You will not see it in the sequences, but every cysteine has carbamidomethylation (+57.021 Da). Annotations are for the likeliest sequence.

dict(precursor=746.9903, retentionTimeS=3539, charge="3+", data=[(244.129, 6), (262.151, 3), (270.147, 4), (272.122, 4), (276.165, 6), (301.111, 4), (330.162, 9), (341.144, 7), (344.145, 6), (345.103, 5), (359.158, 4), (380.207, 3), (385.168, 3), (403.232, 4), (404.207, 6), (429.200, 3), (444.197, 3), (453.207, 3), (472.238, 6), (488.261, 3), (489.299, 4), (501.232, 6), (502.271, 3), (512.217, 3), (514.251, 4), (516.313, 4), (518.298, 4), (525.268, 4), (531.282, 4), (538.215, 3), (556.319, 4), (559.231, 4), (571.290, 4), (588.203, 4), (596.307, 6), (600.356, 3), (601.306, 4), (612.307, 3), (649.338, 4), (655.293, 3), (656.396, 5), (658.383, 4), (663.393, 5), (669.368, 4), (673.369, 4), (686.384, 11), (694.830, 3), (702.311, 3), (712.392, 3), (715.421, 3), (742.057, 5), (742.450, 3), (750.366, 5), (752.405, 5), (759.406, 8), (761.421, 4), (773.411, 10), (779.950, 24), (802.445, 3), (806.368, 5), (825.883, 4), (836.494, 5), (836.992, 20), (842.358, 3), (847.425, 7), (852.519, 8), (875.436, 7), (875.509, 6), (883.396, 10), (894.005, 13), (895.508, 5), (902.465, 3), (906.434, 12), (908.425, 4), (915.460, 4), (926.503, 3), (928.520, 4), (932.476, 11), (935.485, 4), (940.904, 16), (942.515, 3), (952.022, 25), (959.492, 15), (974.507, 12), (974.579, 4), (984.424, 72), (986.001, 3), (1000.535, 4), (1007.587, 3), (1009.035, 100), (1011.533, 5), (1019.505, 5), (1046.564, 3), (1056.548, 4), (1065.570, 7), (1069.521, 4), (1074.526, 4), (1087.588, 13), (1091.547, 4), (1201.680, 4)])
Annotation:
276.17 → y2 +TR
686.38 → y6
773.41 → y7 +S
959.49 → y8 +W
694.83 → y11++ +YEH
825.88 → y13++ +FD
883.40 → y14++ +D
940.90 → y15++ +D
984.42 → y16++ +S
272.12 → b3 +DGV
359.16 → b4 +S
341.14 → b4-H2O
244.13 → a3
Plausible peptides:
* DGVSDDFDYEHWSPIAETR, 0.99
Modified residues: none
Calculated monoisotopic mass: 2237.9502 Da
Mass error: -0.5 ppm
Matched intensity: 23%
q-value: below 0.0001
Neutral mass: 2237.949 Da

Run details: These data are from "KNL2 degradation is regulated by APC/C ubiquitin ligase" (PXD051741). The origin of the sample is Arabidopsis thaliana. Recorded for this sample: extract: IgG bead affinity purification, in-gel tryptic digest. Digestion of the proteins employed trypsin. Tandem mass spectra were obtained on maXis.